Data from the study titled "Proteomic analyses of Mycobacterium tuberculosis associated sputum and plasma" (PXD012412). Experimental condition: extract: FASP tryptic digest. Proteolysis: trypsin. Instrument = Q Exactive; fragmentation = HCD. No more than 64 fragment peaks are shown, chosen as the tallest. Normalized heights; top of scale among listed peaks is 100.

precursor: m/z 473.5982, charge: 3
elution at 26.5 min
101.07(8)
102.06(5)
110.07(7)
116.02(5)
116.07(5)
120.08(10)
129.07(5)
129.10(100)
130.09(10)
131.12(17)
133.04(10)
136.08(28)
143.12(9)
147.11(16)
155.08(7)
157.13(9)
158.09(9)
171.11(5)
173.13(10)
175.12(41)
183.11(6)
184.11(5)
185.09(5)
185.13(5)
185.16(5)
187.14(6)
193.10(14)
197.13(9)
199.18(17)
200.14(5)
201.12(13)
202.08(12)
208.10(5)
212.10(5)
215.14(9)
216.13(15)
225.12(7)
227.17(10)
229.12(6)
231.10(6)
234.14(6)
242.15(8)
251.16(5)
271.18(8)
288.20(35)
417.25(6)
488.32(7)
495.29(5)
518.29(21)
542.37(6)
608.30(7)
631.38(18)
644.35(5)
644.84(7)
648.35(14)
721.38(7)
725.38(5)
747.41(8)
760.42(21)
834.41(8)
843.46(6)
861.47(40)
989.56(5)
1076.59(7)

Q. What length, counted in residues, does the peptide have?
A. Residues: 12.

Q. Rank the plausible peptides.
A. IQTSKTEITELR [0.99]

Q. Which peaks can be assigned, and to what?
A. 101.07 [Imm-Q], 102.06 [Imm-E], 158.09 [y1-17], 175.12 [y1], 225.12 [b2-17], 242.15 [b2], 271.18 [y2-17], 288.20 [y2], 417.25 [y3], 495.29 [y8^2], 518.29 [y4], 631.38 [y5], 644.35 [y11-18^2], 644.84 [y11-17^2], 760.42 [y6], 843.46 [y7-18], 861.47 [y7], 989.56 [y8], 1076.59 [y9]

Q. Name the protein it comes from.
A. Keratin, type I cytoskeletal 13 (KRT13, P13646, Homo sapiens), residues 314 to 325.

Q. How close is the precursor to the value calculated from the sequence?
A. The m/z calculates to 473.5998, so the error is -3.4 ppm.